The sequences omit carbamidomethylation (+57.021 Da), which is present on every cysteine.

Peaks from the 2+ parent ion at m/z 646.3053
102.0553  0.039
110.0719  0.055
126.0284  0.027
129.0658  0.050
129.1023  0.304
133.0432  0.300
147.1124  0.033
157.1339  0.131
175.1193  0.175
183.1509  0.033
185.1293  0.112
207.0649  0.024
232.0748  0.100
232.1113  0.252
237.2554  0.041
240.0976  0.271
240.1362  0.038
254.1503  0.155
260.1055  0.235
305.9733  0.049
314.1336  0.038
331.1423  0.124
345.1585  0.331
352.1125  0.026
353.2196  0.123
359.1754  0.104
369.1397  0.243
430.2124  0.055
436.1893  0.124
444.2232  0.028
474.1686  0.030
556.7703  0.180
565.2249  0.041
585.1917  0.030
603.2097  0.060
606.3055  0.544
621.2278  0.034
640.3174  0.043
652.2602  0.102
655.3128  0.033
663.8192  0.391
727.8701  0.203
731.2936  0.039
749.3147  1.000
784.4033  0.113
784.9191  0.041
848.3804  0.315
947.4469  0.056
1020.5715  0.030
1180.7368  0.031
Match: IACVVPSECEK
Match confidence: 0.99
Modifications: only the fixed ones
Calculated monoisotopic mass: 1290.5948 Da
Mass error: +1.0 ppm
Share of listed intensity explained: 48%
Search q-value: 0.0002
From protein: Sodium/glucose cotransporter 1 (SLC5A1, P13866)
Stretches of unproven order: I1-A2, C9-E10
Explained peaks: 749.3147 (y6), 345.1585 (b3), 848.3804 (y7), 129.1023 (y1-H2O), 133.0432 (immonium C(cam)), 157.1339 (a2), 331.1423 (internal ACV), 436.1893 (y3), 185.1293 (b2), 359.1754 (internal CVV), 652.2602 (y5), 603.2097 (internal PSECE), 947.4469 (y8), 430.2124 (internal ACVV), 565.2249 (y4), 731.2936 (y6-H2O), 102.0553 (immonium E), 314.1336 (internal PSE), 147.1124 (y1), 444.2232 (b4)

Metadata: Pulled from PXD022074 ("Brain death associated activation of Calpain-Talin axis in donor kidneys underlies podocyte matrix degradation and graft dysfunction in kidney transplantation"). The biological material was derived from Homo sapiens. Sample details: run type: fraction series; material: kidney cortex biopsy, pooled; fraction: gel slice 07. The enzyme used for digestion was trypsin. The data come from Q Exactive HF.